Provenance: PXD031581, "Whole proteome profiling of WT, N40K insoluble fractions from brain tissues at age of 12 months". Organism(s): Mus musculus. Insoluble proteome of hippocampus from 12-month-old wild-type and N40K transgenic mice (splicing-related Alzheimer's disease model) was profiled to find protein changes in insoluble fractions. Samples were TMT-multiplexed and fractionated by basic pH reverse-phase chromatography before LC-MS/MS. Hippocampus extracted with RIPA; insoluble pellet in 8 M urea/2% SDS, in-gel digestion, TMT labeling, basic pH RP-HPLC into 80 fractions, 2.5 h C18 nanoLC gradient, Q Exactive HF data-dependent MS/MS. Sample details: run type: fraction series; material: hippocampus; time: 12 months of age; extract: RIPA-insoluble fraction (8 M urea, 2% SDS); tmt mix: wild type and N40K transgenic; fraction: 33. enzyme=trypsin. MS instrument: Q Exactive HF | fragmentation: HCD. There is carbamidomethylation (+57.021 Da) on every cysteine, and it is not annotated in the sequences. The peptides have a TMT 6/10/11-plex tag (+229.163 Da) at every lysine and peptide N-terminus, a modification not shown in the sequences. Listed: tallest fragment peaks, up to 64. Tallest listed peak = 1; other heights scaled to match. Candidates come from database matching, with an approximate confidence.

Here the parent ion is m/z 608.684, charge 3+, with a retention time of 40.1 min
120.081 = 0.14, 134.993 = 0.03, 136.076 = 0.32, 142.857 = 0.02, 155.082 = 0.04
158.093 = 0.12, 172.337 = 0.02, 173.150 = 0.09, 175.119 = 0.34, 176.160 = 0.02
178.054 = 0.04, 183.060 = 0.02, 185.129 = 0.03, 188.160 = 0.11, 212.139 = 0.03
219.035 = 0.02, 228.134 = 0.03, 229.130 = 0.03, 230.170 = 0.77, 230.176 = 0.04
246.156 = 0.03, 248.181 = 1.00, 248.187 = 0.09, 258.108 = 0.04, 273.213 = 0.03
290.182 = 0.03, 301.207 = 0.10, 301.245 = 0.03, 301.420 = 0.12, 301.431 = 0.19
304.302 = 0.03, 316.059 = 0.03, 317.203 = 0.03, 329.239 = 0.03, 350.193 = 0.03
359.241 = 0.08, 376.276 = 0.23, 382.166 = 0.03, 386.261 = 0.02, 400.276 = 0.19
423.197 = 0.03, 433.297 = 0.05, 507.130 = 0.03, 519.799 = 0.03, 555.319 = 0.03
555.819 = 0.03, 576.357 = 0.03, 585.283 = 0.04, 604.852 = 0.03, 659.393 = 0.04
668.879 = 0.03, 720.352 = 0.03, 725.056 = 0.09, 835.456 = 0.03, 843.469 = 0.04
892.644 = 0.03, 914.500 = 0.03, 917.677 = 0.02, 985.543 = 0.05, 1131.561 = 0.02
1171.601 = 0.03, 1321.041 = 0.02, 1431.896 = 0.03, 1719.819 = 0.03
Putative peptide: AVPRGEAAGAVQELAR [99%]
Modified residues: only the fixed ones; Chemical formula: C75[13C]4H135N24[15N]O24; Calculated monoisotopic mass: 1823.0216 Da; Backbone bonds with an ion: 13 of 15; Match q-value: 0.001; Source protein: ProSAAS (Pcsk1n, Q9QXV0); Protein positions: 62-77; Taxon: Mus musculus; Residues the ladder does not order: P3-R4, G5-E6
Marked peaks:
y1-NH3	158.093
y1	175.119
int GAV	228.134
y2-NH3	229.130
intact tag	230.170
y2	246.156
int GEA	258.108
a1	273.213
b1	301.207
y3	359.241
b2	400.276
b9++	519.799
b10++	555.319
b10++ M+1	555.819
b11++	604.852
b12++	668.879
y8	843.469
y9	914.500
y10	985.543
y12	1171.601